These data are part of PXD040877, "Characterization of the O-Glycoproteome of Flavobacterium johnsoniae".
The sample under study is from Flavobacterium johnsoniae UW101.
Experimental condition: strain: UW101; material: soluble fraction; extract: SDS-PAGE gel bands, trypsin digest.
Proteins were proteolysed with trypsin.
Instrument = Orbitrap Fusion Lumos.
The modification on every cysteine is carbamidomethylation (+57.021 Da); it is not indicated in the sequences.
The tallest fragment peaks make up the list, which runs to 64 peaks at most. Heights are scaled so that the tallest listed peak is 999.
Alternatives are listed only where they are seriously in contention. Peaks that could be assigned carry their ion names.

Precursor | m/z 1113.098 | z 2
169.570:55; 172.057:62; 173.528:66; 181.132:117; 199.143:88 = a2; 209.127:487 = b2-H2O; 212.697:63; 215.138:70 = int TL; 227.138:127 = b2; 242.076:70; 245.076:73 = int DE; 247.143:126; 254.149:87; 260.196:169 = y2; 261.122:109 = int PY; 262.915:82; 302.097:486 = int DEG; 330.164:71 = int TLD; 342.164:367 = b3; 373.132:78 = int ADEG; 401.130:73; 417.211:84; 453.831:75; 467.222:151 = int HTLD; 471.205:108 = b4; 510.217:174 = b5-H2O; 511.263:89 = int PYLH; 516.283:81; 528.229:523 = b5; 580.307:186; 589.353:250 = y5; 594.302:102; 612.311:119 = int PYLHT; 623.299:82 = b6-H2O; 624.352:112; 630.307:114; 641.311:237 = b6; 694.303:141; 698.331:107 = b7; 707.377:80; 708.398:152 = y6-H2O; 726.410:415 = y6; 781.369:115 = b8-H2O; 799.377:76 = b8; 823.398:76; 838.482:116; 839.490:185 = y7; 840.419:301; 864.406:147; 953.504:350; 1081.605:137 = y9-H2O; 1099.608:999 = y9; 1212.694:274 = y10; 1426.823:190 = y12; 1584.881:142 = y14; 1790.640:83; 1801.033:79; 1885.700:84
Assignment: (+42.01)-LADEGLGTTLLPYLHTLDLK
Confidence: good, 90%
Modifications: acetylation on the N-terminus
Elemental formula: C102H165N23O32
Matched intensity: 69%
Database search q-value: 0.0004
Source protein: Transcriptional regulator, LysR family (Fjoh_4767, A5FAK2)
Residues: 232-251
Taxon: Flavobacterium johnsoniae
Residues whose order the peaks leave open: L1-A2, T9-L10, P12-Y13, T16-D18, L19-K20